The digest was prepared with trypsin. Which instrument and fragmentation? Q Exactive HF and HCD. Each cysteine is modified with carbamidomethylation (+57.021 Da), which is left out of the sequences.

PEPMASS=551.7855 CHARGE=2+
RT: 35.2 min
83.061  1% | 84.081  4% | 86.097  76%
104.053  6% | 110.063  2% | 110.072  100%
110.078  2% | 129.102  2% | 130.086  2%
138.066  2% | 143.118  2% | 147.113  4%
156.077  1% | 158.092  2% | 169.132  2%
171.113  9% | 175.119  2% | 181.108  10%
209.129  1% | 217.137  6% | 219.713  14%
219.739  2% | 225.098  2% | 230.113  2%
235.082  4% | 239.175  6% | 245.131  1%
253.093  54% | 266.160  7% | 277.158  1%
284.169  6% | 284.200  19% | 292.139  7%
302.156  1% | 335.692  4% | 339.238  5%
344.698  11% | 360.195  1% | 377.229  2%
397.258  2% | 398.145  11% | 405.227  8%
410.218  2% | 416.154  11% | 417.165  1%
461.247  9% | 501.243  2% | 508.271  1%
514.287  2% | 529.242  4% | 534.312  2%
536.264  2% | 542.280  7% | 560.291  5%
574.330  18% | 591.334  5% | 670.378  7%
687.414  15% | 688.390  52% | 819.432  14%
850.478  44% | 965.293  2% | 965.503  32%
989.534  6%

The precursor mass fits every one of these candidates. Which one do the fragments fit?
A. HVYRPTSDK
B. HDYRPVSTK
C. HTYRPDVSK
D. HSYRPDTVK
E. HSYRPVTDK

Best fit: B
Matched ions (b and y): 2 for A, 7 for B, 2 for C, 3 for D and 3 for E.

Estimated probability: 0.99
Fragment annotation:
84.081,immonium K-NH3
110.072,immonium H
129.102,y1-H2O+
130.086,y1-NH3+
147.113,y1+
225.098,a2+
235.082,b2-H2O+
253.093,b2+
266.160,y5++
398.145,b3-H2O+
416.154,b3+
514.287,y5-NH3+
687.414,y6+
850.478,y7+
965.503,y8+